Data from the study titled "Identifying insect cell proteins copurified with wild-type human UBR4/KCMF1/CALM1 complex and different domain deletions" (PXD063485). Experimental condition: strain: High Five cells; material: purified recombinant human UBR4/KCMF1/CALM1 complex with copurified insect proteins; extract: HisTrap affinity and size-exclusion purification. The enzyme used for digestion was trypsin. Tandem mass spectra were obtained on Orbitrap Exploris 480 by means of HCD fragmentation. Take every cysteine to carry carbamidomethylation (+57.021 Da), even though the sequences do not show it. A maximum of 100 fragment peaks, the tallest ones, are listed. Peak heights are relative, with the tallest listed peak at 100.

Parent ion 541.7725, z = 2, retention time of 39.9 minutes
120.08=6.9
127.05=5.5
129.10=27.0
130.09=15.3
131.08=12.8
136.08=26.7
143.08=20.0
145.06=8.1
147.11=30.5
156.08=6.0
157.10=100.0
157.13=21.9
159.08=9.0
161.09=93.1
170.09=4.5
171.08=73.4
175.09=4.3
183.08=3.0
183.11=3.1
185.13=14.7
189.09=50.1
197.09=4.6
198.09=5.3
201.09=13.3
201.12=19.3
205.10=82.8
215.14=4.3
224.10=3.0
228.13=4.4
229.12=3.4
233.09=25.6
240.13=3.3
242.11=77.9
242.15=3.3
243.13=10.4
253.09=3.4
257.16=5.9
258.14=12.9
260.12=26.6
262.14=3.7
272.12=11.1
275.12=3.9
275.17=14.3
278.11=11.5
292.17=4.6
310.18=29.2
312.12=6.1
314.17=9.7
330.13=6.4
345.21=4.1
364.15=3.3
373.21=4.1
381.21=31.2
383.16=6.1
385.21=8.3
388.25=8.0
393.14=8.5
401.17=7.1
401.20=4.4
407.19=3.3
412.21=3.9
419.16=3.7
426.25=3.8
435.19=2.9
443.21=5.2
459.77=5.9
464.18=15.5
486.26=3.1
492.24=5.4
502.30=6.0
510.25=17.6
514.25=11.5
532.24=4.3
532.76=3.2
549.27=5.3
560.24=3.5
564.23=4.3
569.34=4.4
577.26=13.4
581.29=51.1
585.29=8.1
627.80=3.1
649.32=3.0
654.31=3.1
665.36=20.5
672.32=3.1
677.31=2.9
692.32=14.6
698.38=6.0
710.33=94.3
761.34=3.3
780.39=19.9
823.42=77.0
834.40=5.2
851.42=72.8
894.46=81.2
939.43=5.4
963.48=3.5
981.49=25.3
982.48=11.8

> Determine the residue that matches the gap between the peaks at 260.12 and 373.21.
The gap comes to 113.09. The residue that fits is leucine or isoleucine (L/I), residue mass 113.08.

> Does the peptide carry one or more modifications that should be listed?
Nope.

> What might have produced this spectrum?
TSALEAEAYK (confidence 0.99)

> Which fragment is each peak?
147.11  y1 +K
310.18  y2 +Y
381.21  y3 +A
510.25  y4 +E
581.29  y5 +A
710.33  y6 +E
823.42  y7 +L
412.21  y7++
894.46  y8 +A
981.49  y9 +S
189.09  b2 +TS
260.12  b3 +A
373.21  b4 +L
129.10  y1-H2O
130.09  y1-NH3
292.17  y2-H2O
492.24  y4-H2O
692.32  y6-H2O
963.48  y9-H2O
171.08  b2-H2O
242.11  b3-H2O
161.09  a2
345.21  a4
532.76  precursor-H2O++
131.08  SA-CO internal
157.13  AL-CO internal
159.08  SA internal
183.08  EA-H2O internal
185.13  AL internal
201.09  EA internal
215.14  LE-CO internal
243.13  LE internal
272.12  AEA internal
312.12  EAE-H2O internal
314.17  ALE internal
330.13  EAE internal
364.15  EAY internal
385.21  ALEA internal
401.17  EAEA internal
401.20  SALE internal
435.19  AEAY internal
443.21  LEAE internal
136.08  immonium Y